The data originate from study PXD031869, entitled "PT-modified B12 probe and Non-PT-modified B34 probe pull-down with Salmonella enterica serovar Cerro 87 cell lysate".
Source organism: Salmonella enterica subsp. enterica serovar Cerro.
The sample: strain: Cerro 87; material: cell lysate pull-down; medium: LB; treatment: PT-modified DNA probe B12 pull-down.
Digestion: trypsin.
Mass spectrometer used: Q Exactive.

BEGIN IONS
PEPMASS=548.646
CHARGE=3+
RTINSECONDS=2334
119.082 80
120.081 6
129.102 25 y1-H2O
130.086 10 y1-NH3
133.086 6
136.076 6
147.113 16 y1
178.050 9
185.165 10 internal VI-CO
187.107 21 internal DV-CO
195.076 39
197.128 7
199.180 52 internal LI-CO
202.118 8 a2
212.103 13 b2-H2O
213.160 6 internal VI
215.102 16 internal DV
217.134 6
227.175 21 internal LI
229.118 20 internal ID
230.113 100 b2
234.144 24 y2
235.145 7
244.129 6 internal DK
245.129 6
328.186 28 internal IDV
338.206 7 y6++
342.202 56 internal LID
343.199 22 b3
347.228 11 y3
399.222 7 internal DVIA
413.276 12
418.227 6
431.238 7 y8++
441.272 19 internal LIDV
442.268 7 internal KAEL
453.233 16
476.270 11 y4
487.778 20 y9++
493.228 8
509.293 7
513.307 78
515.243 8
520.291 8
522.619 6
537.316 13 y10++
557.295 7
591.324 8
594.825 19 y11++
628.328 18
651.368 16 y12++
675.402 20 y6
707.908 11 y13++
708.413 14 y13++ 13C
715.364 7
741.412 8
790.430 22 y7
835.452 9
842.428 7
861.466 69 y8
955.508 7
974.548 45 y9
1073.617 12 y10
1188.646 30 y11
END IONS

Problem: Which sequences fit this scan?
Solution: TQLIDVIADKAELSK (prob. 0.99)

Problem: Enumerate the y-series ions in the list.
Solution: y1, y2, y3, y4, y6, y7, y8, y9, y10, y11, y12 and y13.

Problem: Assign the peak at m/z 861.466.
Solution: m/z 861.466 is y8: the last 8 residues (ADKAELSK), charge 1+.

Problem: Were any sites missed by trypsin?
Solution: Yes: after K10 (1 in all).

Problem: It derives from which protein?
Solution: DNA-binding protein HU-alpha (hupA, P0A1R6, Salmonella typhimurium), residues 4 to 18; it is shared, with other genes numbering 2.